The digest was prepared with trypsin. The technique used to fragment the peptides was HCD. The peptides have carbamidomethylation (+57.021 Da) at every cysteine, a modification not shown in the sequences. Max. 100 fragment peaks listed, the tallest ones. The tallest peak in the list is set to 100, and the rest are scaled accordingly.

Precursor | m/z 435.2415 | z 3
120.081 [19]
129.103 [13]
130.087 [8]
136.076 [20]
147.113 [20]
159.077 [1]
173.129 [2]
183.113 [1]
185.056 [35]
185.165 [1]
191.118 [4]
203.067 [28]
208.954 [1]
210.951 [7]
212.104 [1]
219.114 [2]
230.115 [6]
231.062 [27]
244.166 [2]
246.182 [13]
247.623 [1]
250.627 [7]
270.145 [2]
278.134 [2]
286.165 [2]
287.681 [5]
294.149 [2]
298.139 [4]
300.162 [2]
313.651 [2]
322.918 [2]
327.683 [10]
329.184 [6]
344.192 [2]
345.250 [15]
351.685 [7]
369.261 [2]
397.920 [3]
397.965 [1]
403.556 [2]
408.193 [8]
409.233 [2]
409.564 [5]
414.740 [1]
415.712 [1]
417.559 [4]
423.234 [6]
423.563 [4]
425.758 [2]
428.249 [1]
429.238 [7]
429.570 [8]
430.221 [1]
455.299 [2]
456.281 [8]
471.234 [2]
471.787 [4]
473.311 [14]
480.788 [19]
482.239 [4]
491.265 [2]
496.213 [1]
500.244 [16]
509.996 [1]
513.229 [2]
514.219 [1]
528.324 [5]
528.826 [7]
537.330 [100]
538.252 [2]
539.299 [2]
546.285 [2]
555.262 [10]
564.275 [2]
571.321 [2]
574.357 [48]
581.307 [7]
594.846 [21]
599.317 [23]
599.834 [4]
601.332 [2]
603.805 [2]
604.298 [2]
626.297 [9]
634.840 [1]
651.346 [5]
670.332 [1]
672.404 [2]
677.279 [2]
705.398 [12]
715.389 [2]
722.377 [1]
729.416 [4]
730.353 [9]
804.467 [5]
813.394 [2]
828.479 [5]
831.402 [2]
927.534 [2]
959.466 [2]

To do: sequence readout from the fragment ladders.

The precursor's neutral mass is 1302.703 Da, given m/z 435.2415 and charge 3+.

Start at 19.018 (water plus a proton) and follow the y series from the C-terminus:
y1 147.113: +128.095 = K
y2 246.182: +99.069 = V
y3 345.250: +99.068 = V
y4 473.311: +128.061 = Q
y5 574.357: +101.046 = T
y6 705.398: +131.041 = M
y7 804.467: +99.069 = V
Delta mass, final y ion to intact peptide (MH+): 499.24 = a gap that this step does not resolve

For the b series, read from the N-terminus and start from a proton (1.007):
b2 231.062: +230.055 = possibly D + D
b4 500.244: +269.182 = possibly L/I + R
b5 599.317: +99.073 = V
b6 730.353: +131.036 = M
b7 831.402: +101.049 = T
b8 959.466: +128.064 = Q
Going from the last b ion to the whole peptide (MH+ minus water): 326.23 = a gap that this step does not resolve

Result: <230.055><269.182>VMTQVVK, incomplete where a mass is shown.

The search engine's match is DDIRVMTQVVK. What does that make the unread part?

The gap of 230.055 is DD, calculated 230.054.
The gap of 269.182 is IR, calculated 269.185.
Total: 1302.697 Da calculated, 1302.703 Da from the precursor.

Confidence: 0.99
Peak labels:
y1: 147.113
y2: 246.182
y3: 345.250
y3(2+): 173.129
y4: 473.311
y5: 574.357
y5(2+): 287.681
y6: 705.398
y7: 804.467
y8(2+): 480.788
y9(2+): 537.330
y10(2+): 594.846
b2: 231.062
b4: 500.244
b4(2+): 250.627
b5: 599.317
b5(2+): 300.162
b6: 730.353
b7: 831.402
b8: 959.466
y1-18: 129.103
y1-17: 130.087
y4-18: 455.299
y4-17: 456.281
y8-18(2+): 471.787
y9-18(2+): 528.324
b4-18: 482.239
b5-18: 581.307
b7-18: 813.394
b8-18(2+): 471.234
a2: 203.067
a5: 571.321
parent-18(3+): 429.238
internal-TQ-18: 212.104
internal-TQ: 230.115
internal-TQV: 329.184
internal-IRV: 369.261
internal-TQVV: 428.249
parent-18(3+) M+1: 429.570